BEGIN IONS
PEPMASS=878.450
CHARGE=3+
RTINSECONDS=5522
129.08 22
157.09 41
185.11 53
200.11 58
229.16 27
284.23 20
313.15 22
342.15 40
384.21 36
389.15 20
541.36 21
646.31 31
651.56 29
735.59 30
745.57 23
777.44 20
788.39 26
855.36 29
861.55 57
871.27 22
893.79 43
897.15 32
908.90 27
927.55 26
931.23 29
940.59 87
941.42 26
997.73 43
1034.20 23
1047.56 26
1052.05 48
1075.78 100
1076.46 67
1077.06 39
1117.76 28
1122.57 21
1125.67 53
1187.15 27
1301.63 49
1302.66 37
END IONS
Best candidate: AIAQVGTISAN[Deamidated]SDETVGKLIAEAMDK
Certainty: uncertain, 55%
Other candidates: another sequence or form (uncertain, 45%)
Neutral mass: 2632.328 Da
Peak labels:
777.44 → y7
389.15 → y7++
861.55 → y16++
897.15 → y17++
940.59 → y18++
1047.56 → y20++
1125.67 → y22++
185.11 → b2
384.21 → b4
129.08 → y1-H2O
157.09 → a2
1075.78 → y10 or y21++

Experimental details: For digestion, trypsin was used. Instrument and fragmentation method: Orbitrap Fusion, HCD. Fragments were measured at unit resolution, so match them within 0.5 m/z.